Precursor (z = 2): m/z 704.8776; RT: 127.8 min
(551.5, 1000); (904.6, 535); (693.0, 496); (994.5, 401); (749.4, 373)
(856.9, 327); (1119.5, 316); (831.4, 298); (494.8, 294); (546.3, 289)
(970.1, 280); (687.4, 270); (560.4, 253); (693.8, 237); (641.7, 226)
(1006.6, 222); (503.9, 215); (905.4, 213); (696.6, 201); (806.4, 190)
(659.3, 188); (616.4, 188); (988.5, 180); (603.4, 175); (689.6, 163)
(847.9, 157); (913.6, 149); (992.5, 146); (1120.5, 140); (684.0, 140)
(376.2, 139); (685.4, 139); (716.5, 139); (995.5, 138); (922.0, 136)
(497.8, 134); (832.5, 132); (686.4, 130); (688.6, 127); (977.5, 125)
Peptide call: [TMT6plex]-MLELFEQNR 90%
Elemental formula: C59[13C]4H102N15[15N]O18S
Cleavages seen: 4 of 8
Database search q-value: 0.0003
Stretches of unproven order: M1-E3, Q7-R9
Labelled peaks: 546.3 (y4) | 603.4 (b3) | 693.0 (y5) | 716.5 (b4) | 806.4 (y6) | 992.5 (b6)

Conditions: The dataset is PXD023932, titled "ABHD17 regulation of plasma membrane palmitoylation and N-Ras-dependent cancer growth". Sample from Homo sapiens. Recorded for this sample: strain: OCI-AML3; material: cells. Proteins were subjected to digestion with trypsin. Acquired with CID fragmentation. Low-resolution MS/MS; allow 0.5 m/z on fragment masses.